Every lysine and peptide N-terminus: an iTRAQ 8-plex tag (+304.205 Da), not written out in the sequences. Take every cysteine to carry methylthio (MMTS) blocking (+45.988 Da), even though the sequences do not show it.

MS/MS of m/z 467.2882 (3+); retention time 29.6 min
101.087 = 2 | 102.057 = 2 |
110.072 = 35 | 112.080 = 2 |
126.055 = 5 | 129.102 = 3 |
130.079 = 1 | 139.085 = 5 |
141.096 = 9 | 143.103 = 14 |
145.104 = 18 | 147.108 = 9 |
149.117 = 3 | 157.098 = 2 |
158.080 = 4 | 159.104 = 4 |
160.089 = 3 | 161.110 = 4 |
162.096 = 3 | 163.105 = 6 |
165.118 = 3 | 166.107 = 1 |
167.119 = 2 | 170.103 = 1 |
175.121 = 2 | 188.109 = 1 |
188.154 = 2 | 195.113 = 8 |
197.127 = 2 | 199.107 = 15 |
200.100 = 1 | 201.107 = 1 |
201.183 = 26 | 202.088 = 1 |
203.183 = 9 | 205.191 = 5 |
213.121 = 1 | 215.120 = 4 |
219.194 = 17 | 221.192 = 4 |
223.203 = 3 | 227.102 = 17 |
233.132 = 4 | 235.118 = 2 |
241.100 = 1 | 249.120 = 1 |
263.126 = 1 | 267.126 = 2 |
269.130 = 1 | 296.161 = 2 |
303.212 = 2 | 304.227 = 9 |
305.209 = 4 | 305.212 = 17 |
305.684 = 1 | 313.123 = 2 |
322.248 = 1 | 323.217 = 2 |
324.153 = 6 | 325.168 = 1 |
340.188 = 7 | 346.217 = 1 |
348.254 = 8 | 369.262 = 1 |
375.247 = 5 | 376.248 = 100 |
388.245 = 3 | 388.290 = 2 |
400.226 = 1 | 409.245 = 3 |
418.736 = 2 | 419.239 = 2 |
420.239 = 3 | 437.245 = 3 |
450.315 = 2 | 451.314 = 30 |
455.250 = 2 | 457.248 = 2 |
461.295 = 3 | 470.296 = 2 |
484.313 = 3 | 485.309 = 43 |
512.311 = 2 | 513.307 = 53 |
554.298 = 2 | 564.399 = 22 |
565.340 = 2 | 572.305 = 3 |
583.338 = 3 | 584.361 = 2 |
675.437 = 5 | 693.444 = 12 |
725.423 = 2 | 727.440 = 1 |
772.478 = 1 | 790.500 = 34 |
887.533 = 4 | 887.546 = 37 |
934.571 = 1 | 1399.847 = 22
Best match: AHPPELK
Assignment confidence: secure
Mods: only the fixed ones | Precursor error: -1.2 ppm | Explained intensity: 63% | Neutral mass: 1398.843 Da
Peak annotations: y1+ 451.314 | y2+ 564.399 | y3+ 693.444 | y4+ 790.500 | y5+ 887.546 | b1+ 376.248 | b2+ 513.307 | b3++ 305.684 | b5++ 418.736 | y3-H2O+ 675.437 | y4-H2O+ 772.478 | a1+ 348.254 | a2+ 485.309 | precursor+ 1399.847 | int. PP 195.113 | int. PE-CO 199.107 | int. PE 227.102 | int. HP 235.118 | int. PPE 324.153 | int. PEL 340.188 | H immonium 110.072 | tag ion 305.212

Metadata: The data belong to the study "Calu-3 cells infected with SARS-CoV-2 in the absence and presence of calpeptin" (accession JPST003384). Biological source: Homo sapiens. The sample: strain: Calu-3; material: cells. The enzyme used for digestion was trypsin. The experiment used TripleTOF 5600 as its mass spectrometer.